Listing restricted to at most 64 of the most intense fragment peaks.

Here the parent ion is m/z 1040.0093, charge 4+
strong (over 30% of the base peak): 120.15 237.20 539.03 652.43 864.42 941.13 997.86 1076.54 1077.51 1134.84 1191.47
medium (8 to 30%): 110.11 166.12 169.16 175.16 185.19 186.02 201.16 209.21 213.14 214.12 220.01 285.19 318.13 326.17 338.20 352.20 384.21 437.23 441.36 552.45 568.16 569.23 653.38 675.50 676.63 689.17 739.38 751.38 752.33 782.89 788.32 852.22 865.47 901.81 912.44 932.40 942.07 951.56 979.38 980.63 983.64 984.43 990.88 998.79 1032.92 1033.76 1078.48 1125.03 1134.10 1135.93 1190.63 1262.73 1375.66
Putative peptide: VHDTDGNLVFTHNLDSDIASDLFGVVNANPDIVTNVYR
ID confidence: very strong
Elemental formula: C182H278N50O62 | Monoisotopic mass: 4156.0138 Da | Mass error: -1.4 ppm | Cleavages seen: 19 of 37 | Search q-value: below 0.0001 | Order not fixed by the main ion series: V1-H2, T4-D5, G6-N7, L8-V9, F10-D17, S20-D21, L22-V26, N27-A28, T34-N35
Peak identities:
* 110.11 = imm(H)
* 120.15 = imm(F)
* 175.16 = y1
* 209.21 = a2
* 237.20 = b2
* 338.20 = y2
* 352.20 = b3
* 437.23 = y3
* 539.03 = y9(2+)
* 568.16 = b5
* 652.43 = y5
* 653.38 = y5+i
* 689.17 = b19(3+)
* 739.38 = b7
* 751.38 = y6
* 752.33 = y6+i
* 864.42 = y7
* 865.47 = y7+i
* 941.13 = b17(2+)
* 951.56 = b9
* 979.38 = y8
* 997.86 = b18(2+)
* 1032.92 = b19(2+)
* 1076.54 = y9
* 1077.51 = y9+i
* 1125.03 = b21-18(2+)
* 1134.10 = b21(2+)
* 1190.63 = y10
* 1375.66 = y12

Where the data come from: In terms of species, the sample is from Salmonella phage SPN3US. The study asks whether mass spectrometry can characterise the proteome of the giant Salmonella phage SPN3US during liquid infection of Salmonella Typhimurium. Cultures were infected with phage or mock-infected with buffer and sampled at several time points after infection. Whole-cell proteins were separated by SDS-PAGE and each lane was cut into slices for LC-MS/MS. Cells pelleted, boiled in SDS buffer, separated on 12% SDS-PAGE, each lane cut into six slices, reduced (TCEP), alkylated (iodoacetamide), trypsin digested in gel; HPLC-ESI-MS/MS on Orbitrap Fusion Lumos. The sample: material: cells; medium: M9CA medium with glucose. Digestion: trypsin. Spectra from Orbitrap Fusion Lumos. Fragment tolerance: 0.5 m/z.